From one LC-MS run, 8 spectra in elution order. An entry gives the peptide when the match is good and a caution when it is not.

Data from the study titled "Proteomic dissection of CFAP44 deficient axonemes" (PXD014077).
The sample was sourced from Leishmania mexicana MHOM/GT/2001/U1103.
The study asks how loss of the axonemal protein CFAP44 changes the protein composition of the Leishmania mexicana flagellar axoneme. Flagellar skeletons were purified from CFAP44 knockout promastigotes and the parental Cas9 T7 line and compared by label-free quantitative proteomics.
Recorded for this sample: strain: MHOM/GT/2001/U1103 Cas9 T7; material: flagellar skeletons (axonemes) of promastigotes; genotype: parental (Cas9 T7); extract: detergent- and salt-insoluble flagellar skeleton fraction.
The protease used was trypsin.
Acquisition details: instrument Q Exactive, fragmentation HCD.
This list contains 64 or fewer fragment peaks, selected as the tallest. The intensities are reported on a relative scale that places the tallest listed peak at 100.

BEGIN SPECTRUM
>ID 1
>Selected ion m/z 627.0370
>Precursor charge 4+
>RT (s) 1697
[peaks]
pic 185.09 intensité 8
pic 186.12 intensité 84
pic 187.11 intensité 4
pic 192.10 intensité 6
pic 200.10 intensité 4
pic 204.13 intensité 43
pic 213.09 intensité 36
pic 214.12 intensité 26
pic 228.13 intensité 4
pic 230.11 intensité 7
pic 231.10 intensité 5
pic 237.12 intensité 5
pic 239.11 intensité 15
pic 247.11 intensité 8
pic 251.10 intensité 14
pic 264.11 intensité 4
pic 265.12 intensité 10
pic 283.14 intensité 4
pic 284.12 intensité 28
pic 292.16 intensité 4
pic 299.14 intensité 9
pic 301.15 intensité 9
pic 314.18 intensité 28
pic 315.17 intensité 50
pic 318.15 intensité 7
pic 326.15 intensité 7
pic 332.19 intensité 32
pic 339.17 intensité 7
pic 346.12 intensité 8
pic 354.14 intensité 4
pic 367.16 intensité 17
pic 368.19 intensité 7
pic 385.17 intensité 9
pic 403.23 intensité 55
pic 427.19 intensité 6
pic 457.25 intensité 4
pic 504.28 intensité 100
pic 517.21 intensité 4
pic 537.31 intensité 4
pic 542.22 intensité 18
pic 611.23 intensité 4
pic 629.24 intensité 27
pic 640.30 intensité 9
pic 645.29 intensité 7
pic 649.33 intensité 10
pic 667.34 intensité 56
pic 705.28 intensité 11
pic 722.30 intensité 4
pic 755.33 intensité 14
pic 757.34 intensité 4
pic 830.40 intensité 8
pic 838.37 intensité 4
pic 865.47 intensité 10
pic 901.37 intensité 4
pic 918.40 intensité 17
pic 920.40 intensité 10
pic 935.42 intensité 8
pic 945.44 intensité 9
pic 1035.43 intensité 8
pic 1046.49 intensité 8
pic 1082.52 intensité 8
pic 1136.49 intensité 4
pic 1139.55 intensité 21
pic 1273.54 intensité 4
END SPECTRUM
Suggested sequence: NVSTHTDYKPDATEDYYTAQGK picked at isotope +1
Estimated probability: 99%
Modified residues: none; Precursor neutral mass: 2504.119 Da (M+1 peak); Order not fixed by the main ion series: N1-V2, T4-T6, P10-E14, G21-K22
Fragment matches: [(504.28, "y5"), (186.12, "a2"), (667.34, "y6"), (403.23, "y4"), (315.17, "y3-NH3"), (204.13, "y2"), (213.09, "PD internal"), (332.19, "y3"), (314.18, "y3-H2O"), (284.12, "b3-NH3"), (629.24, "PDATED internal"), (214.12, "b2"), (918.40, "b8"), (239.11, "TH internal"), (755.33, "b7"), (649.33, "y6-H2O"), (265.12, "YT internal"), (385.17, "b4-NH3"), (301.15, "b3"), (640.30, "b6"), (945.44, "y8"), (830.40, "y7"), (185.09, "PD-CO internal"), (1046.49, "b9"), (247.11, "YT-H2O internal"), (346.12, "TED internal"), (326.15, "STH internal"), (427.19, "STHT internal"), (231.10, "TE internal"), (237.12, "YT-CO internal"), (354.14, "HTD internal"), (200.10, "AQ internal"), (901.37, "b8-NH3"), (187.11, "y2-NH3"), (283.14, "b3-H2O"), (292.16, "YK internal"), (517.21, "HTDY internal")]

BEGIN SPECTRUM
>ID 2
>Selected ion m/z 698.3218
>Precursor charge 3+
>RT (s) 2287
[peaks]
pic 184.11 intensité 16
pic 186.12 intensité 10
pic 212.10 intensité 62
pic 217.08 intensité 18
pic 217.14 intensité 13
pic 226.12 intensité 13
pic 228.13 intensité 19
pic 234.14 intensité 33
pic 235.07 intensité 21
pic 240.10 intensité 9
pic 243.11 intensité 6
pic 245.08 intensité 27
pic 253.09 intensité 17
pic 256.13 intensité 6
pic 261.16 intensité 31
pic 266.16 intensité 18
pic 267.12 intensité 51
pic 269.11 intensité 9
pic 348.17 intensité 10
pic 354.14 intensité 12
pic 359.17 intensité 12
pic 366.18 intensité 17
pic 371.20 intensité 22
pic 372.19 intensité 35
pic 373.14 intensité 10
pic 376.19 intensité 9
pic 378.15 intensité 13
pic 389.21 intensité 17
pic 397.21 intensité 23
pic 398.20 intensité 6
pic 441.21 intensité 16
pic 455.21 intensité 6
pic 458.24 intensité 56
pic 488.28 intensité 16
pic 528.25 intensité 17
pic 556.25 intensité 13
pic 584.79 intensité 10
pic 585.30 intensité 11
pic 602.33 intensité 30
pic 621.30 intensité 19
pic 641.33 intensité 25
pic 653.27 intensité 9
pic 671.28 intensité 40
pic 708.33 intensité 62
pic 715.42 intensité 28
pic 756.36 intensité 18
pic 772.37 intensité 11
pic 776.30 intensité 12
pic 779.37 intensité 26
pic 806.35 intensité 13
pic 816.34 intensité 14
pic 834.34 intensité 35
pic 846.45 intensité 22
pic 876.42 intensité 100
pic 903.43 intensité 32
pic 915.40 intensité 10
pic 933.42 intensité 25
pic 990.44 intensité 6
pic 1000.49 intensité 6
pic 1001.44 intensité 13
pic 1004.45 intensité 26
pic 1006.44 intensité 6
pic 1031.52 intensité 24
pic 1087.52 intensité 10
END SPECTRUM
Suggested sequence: SVMHTDYVAPNPASYPADR picked at isotope +2
Estimated probability: 50%
Also possible: SVMHTDYVAPN(deam)PASYPADR picked at isotope +1 - 40%
Precursor neutral mass: 2091.944 Da (M+2 peak)
Fragment matches under the best match: [(876.42, "y8"), (708.33, "y6"), (458.24, "y4"), (671.28, "b6"), (834.34, "b7"), (1004.45, "b9"), (779.37, "y7"), (933.42, "b8"), (621.30, "y5"), (441.21, "y4-NH3"), (816.34, "b7-H2O"), (556.25, "b5"), (806.35, "a7"), (354.14, "HTD internal"), (1087.52, "y10"), (915.40, "b8-H2O"), (653.27, "b6-H2O"), (256.13, "PAS internal"), (455.21, "b4")]

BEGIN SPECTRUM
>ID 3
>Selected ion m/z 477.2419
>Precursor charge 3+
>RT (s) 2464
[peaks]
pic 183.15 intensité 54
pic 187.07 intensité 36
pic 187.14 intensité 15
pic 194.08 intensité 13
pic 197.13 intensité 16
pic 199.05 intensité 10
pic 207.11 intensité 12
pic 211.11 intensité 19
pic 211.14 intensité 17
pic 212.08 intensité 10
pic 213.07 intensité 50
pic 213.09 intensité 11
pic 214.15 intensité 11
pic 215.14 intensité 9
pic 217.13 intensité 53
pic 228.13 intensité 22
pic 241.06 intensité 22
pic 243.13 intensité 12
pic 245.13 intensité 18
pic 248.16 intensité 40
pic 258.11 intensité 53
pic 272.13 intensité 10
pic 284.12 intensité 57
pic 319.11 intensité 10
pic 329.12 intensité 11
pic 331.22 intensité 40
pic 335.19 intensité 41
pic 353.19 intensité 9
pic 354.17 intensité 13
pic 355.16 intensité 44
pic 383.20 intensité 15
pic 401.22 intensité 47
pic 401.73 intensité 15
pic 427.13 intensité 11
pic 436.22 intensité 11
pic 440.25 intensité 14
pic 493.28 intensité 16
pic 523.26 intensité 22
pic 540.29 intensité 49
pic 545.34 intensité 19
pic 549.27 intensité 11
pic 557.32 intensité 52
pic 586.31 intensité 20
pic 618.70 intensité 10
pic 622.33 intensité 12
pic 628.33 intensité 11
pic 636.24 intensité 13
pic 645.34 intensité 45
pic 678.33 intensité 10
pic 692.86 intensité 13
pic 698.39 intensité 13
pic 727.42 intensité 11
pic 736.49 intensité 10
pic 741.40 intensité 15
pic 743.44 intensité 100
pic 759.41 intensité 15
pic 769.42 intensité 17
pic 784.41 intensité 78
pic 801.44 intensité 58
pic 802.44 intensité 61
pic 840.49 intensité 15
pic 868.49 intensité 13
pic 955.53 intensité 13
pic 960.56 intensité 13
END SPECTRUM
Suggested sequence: C(cam)PADALPFPERR picked at isotope +1
Estimated probability: 99%
Modified residues: carbamidomethylation on C1; Precursor neutral mass: 1428.704 Da (M+1 peak); Order not fixed by the main ion series: C1-P2, A5-L6, P7-F8, P9-E10
Fragment matches: [(784.41, "y6-NH3"), (802.44, "y6 isotope"), (801.44, "y6"), (284.12, "PAD internal"), (258.11, "ADA internal"), (557.32, "y4"), (540.29, "y4-NH3"), (401.22, "y6++"), (355.16, "PADA internal"), (331.22, "y2"), (586.31, "y10++"), (493.28, "y8++"), (383.20, "PER internal"), (329.12, "b3")]

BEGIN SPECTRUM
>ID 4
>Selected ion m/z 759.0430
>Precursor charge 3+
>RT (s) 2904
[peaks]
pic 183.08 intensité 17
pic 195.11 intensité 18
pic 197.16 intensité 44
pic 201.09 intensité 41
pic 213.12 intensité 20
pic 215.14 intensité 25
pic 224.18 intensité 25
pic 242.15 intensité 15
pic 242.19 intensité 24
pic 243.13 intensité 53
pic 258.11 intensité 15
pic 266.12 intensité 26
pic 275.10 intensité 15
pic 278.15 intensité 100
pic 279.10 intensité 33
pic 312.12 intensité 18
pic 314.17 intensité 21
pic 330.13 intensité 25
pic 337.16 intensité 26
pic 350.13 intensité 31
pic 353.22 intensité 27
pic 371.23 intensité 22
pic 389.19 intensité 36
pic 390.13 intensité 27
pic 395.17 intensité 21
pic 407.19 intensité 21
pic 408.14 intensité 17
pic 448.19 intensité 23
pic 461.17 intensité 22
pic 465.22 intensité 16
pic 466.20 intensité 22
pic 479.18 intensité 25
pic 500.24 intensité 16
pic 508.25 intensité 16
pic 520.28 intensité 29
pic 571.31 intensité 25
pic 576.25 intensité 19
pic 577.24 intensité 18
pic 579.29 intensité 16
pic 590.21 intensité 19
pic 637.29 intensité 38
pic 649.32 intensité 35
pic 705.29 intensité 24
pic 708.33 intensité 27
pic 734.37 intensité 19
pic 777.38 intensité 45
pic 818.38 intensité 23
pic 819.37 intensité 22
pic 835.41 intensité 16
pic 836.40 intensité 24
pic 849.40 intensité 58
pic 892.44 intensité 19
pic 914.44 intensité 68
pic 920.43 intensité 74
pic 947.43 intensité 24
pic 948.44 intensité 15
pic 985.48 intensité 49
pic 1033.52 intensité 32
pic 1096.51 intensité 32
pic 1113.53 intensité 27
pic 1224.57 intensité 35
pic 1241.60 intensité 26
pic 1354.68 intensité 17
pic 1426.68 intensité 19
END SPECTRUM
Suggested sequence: KLEAEYDALQQAHQELEMK picked at isotope +1
Estimated probability: 99%
Modified residues: none; Precursor neutral mass: 2274.107 Da (M+1 peak); Order not fixed by the main ion series: K1-L2, A4-E5, M18-K19
Fragment matches: [(278.15, "y2"), (920.43, "b8"), (914.44, "y7"), (849.40, "b7"), (243.13, "LE internal"), (985.48, "y8"), (777.38, "y6"), (201.09, "EA internal"), (389.19, "y3-H2O"), (649.32, "y5"), (1224.57, "y10-NH3"), (279.10, "YD internal"), (1033.52, "b9"), (1096.51, "y9-NH3"), (350.13, "YDA internal"), (520.28, "y4"), (353.22, "b3-H2O"), (390.13, "EYD-H2O internal"), (1113.53, "y9"), (266.12, "HQ internal"), (1241.60, "y10"), (337.16, "QAH internal"), (215.14, "LE-CO internal"), (571.31, "b5"), (224.18, "b2-H2O"), (330.13, "EAE internal"), (479.18, "AEYD internal"), (242.19, "b2"), (371.23, "b3"), (466.20, "AHQE internal"), (395.17, "HQE internal"), (407.19, "y3"), (314.17, "LEA internal"), (213.12, "b4-NH3++"), (734.37, "b6"), (892.44, "a8"), (312.12, "EAE-H2O internal"), (183.08, "EA-H2O internal"), (1354.68, "y11"), (408.14, "EYD internal"), (508.25, "HQEL internal"), (500.24, "QELE internal"), (465.22, "QQAH internal"), (258.11, "QE internal"), (242.15, "LQ internal")]

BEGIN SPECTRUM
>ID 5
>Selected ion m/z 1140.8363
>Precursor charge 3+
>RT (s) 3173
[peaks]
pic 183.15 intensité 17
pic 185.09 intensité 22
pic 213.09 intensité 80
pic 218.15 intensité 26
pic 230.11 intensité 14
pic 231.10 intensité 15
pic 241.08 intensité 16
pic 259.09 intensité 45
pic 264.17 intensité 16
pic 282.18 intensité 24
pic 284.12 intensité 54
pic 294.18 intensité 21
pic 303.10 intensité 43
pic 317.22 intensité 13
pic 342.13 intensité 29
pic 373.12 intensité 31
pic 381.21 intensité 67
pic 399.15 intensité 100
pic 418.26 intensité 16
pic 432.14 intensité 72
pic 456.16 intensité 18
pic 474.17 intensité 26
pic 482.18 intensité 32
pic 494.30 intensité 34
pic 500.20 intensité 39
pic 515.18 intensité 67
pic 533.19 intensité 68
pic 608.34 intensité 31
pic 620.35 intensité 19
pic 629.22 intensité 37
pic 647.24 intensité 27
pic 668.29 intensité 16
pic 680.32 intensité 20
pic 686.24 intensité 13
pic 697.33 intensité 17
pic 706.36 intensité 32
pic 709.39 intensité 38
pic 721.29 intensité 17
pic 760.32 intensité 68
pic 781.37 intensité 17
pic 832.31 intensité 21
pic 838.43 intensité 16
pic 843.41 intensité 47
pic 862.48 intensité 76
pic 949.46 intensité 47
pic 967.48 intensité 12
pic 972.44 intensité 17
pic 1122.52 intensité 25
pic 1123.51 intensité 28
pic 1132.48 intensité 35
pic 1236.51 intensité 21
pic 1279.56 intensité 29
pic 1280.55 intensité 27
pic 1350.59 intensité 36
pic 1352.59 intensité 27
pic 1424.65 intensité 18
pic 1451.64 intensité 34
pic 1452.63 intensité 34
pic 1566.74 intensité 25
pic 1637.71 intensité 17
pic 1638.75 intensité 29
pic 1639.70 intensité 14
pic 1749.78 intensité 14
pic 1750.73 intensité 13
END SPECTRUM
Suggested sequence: APLPDADTPAPDC(cam)TTEQWTAFC(cam)EHC(cam)QTVAK picked at isotope +3
Estimated probability: 98%
Modified residues: carbamidomethylation on C13, carbamidomethylation on C22 and carbamidomethylation on C25; Precursor neutral mass: 3419.487 Da (M+3 peak); Order not fixed by the main ion series: A1-L3, P4-D7, P9-A10, P11-Q17, C25-Q26, A29-K30
Fragment matches: [(399.15, "PDAD internal"), (284.12, "PDA internal"), (843.41, "y7"), (949.46, "b10"), (500.20, "PDADT internal"), (1350.59, "y11"), (1132.48, "y9"), (1451.64, "y12"), (706.36, "y6"), (373.12, "PDC(cam) internal"), (1279.56, "y10"), (218.15, "y2"), (282.18, "b3"), (680.32, "b7"), (972.44, "y8"), (1637.71, "y13"), (781.37, "b8"), (264.17, "b3-H2O"), (418.26, "y4"), (317.22, "y3")]

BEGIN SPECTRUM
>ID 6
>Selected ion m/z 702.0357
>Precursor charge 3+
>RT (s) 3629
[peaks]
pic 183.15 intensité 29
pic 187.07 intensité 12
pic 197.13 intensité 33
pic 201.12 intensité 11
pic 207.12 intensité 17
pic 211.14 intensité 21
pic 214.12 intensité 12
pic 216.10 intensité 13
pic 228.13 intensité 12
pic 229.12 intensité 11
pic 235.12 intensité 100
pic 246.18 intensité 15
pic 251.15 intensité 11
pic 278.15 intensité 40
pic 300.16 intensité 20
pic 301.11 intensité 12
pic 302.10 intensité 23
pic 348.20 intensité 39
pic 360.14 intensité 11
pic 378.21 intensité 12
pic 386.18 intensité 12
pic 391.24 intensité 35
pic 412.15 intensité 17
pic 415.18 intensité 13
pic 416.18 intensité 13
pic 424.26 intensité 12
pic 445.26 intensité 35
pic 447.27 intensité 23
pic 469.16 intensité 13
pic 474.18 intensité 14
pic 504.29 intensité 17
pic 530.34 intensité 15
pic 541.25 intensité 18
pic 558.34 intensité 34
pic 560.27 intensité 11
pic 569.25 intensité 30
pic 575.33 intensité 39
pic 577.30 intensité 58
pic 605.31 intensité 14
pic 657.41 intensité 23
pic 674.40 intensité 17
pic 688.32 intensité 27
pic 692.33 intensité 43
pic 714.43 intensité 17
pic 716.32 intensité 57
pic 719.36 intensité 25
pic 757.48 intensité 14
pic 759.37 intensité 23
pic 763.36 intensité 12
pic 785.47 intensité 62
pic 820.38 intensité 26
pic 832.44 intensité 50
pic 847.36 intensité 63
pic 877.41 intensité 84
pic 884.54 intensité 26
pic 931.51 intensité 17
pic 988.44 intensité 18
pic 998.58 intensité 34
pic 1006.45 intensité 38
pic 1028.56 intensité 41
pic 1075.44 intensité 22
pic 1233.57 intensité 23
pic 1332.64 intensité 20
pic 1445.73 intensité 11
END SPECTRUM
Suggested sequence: GGVPLPHLVGAVEGGADGELMK picked at isotope +1
Estimated probability: 99%
Modified residues: none; Precursor neutral mass: 2103.085 Da (M+1 peak); Order not fixed by the main ion series: G1-V3, P4-L5, P6-H7, G10-A11, G18-E19, M21-K22
Fragment matches: [(877.41, "y9"), (577.30, "y5"), (692.33, "y6"), (278.15, "y2"), (575.33, "PHLVGA internal"), (348.20, "LPH internal"), (1006.45, "y10"), (391.24, "y3"), (445.26, "PLPH internal"), (558.34, "PLPHL internal"), (998.58, "b11"), (820.38, "y8"), (657.41, "PLPHLV internal"), (302.10, "DGE internal"), (447.27, "PHLV internal"), (1233.57, "y13"), (300.16, "AVE internal"), (1332.64, "y14"), (988.44, "y10-H2O"), (504.29, "PHLVG internal"), (415.18, "DGEL internal"), (214.12, "b3"), (228.13, "VGA internal"), (763.36, "y7"), (424.26, "b5"), (301.11, "GGAD internal"), (560.27, "y5-NH3"), (1445.73, "y15")]

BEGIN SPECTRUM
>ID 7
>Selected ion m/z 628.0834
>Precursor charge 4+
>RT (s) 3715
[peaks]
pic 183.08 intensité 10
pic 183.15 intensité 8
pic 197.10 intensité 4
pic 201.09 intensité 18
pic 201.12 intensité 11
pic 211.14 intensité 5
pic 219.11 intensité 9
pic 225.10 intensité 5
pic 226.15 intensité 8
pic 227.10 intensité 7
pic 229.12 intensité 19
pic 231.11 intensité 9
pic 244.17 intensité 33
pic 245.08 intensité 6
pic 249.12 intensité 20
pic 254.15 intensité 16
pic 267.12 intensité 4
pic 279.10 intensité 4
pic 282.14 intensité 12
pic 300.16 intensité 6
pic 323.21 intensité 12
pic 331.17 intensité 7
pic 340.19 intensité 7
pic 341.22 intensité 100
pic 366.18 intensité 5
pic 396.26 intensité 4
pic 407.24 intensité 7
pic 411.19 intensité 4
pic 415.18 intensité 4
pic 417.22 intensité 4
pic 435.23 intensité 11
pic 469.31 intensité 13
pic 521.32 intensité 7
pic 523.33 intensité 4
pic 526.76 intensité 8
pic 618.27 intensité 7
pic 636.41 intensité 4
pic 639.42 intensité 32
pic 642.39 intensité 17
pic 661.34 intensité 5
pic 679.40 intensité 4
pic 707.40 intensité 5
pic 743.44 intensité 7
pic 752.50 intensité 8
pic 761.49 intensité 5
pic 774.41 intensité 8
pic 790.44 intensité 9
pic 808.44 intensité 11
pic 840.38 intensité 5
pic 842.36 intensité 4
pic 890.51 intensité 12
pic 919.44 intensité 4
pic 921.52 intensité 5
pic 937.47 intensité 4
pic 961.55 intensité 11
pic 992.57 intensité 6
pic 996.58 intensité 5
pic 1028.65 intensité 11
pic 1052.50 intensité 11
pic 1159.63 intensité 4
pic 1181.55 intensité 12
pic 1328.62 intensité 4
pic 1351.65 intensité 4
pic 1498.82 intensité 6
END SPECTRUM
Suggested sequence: EAVEFPLSHPELYDEIGIKPPK picked at isotope +1
Estimated probability: 90%
Modified residues: none; Precursor neutral mass: 2508.304 Da (M+1 peak); Order not fixed by the main ion series: E1-A2, E4-H9, P10-L12, D14-E15, G17-I18, P21-K22
Fragment matches: [(341.22, "y3"), (244.17, "y2"), (639.42, "y6"), (201.09, "b2"), (469.31, "y4"), (282.14, "b3-H2O"), (323.21, "y3-H2O"), (435.23, "PLSH internal"), (183.08, "b2-H2O"), (226.15, "y2-H2O"), (752.50, "y7"), (340.19, "PEL internal"), (618.27, "PELYD internal"), (1498.82, "y13"), (300.16, "b3"), (996.58, "y9"), (411.19, "b4-H2O"), (415.18, "DEIG internal"), (396.26, "GIKP internal"), (1159.63, "y10")]

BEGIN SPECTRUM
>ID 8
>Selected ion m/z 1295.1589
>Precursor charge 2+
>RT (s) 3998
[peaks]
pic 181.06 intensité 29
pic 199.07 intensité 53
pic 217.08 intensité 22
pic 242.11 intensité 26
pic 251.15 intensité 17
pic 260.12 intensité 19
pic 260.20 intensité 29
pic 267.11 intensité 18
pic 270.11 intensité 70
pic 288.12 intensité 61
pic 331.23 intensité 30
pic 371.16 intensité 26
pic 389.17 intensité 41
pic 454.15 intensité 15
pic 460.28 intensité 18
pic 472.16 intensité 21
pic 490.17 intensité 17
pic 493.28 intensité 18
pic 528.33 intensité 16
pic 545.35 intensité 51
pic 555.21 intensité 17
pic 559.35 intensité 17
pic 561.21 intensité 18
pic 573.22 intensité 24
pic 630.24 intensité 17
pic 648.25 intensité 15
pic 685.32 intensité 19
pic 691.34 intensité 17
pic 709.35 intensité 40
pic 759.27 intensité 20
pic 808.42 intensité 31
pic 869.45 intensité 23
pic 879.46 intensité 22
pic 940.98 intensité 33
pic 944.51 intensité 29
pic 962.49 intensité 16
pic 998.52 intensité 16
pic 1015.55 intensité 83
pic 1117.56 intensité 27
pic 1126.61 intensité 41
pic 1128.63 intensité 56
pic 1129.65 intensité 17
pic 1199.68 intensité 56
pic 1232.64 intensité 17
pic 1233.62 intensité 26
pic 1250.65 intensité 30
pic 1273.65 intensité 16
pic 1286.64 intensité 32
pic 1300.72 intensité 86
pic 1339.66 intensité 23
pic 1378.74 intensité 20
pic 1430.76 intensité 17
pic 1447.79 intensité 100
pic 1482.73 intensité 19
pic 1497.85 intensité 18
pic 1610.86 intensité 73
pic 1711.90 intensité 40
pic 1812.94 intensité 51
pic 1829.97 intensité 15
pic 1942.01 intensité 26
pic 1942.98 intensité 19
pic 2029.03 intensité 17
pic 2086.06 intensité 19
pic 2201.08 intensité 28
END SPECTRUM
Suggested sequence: EAAASSEIC(cam)TALEKPVEEAALEIR picked at isotope +2
Estimated probability: 60%
Also possible: PHATSPSPVEASLRTSTAAERFFK picked at isotope +2 - 5%
Precursor neutral mass: 2588.303 Da (M+2 peak)
Fragment matches under the best match: [(1126.61, "y10"), (1942.01, "y17")]